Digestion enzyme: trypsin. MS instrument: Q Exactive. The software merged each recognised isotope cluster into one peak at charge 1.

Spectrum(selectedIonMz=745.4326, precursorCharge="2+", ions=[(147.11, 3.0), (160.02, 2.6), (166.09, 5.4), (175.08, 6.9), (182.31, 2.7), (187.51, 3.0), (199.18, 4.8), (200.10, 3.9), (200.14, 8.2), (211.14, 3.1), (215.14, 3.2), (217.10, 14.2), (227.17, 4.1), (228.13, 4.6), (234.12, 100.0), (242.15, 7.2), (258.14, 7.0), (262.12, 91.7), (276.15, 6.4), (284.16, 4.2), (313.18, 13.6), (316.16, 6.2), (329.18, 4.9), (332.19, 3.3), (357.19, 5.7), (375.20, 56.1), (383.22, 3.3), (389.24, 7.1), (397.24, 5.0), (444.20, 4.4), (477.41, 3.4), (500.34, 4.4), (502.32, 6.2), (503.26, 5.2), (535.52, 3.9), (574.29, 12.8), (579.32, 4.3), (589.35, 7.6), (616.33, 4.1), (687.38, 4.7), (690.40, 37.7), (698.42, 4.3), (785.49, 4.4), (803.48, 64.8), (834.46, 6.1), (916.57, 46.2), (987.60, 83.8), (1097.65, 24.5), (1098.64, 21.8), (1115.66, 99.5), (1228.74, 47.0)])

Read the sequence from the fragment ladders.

The neutral mass is 1488.851 Da for the 2+ precursor at m/z 745.4326.

y series, C-terminal residue first, counted from water plus a proton (19.018):
y1 147.11: +128.09 = K
y2 276.15: +129.04 = E
y3 389.24: +113.09 = L/I
y4 502.32: +113.08 = L/I
y5 589.35: +87.03 = S
y6 690.40: +101.05 = T
y7 803.48: +113.08 = L/I
y8 916.57: +113.09 = L/I
y9 987.60: +71.03 = A
y10 1115.66: +128.06 = Q
y11 1228.74: +113.08 = L/I
Between the last y ion and the whole peptide (MH+): 261.12 = a gap (could be F + N, in either order)

Starting from a proton (1.007), the b series reads from the N-terminus:
b2 262.12: +261.11 = a gap (could be F + N, in either order)
b3 375.20: +113.08 = L/I
b4 503.26: +128.06 = Q
b5 574.29: +71.03 = A
b6 687.38: +113.09 = L/I

From these steps alone: (261.11 Da)LQALLTSLLEK. Leu and Ile weigh the same, so both are written L.

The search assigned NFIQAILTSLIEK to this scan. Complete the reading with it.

261.11 Da is NF, whose residues add up to 261.111.
The peptide's calculated mass is 1488.855 Da.

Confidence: 0.99
Peak assignments: 234.12 a2, 1115.66 y10, 262.12 b2, 987.60 y9, 803.48 y7, 375.20 b3, 1228.74 y11, 916.57 y8, 690.40 y6, 1097.65 y10-H2O, 1098.64 y10-NH3, 313.18 int(IQA), 574.29 b5, 589.35 y5, 242.15 int(IQ), 389.24 y3, 258.14 y2-H2O, 276.15 y2, 502.32 y4, 357.19 b3-H2O, 503.26 b4, 199.18 int(IL-CO), 687.38 b6, 227.17 int(IL), 200.10 int(QA), 215.14 int(LT), 147.11 y1